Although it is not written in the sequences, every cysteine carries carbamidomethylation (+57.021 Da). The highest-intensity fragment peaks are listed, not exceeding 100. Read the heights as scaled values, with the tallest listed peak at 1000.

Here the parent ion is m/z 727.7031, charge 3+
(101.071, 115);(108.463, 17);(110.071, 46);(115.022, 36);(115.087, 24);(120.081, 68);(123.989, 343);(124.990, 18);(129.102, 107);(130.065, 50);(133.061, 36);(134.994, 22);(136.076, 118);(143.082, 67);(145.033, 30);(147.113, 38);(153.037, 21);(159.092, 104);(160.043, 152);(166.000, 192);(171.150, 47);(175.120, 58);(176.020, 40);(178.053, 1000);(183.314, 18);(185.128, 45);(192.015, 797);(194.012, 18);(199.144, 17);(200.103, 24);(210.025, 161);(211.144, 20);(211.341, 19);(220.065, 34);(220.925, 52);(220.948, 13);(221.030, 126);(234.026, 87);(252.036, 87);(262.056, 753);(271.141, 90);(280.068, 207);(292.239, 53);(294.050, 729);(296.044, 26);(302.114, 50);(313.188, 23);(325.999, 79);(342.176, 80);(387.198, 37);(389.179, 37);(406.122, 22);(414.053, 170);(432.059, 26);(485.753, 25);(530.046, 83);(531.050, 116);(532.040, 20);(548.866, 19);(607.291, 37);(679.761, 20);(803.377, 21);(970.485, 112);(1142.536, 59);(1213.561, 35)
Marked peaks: y1 +R (175.12), y3 +PD (387.20), y9 (970.49), y9^2 (485.75), y11 +GD (1142.54), y12 +A (1213.56), y12^2 (607.29), b2 +AA (143.08), b3 +Q (271.14), b4 +A (342.18), a2 (115.09), imm(Q) (101.07), imm(W) (159.09)
Top candidate: AAQALVDWLAGDPTGAKEPDR (90%)
Theoretical neutral mass: 2180.0862 Da; Backbone bonds with an ion: 8 of 20; Precursor neutral mass: 2180.087 Da

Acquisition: Proteolytic enzyme: trypsin. These spectra were measured on Orbitrap Fusion. Fragment m/z values are singly charged equivalents where a charge could be assigned, and as recorded otherwise.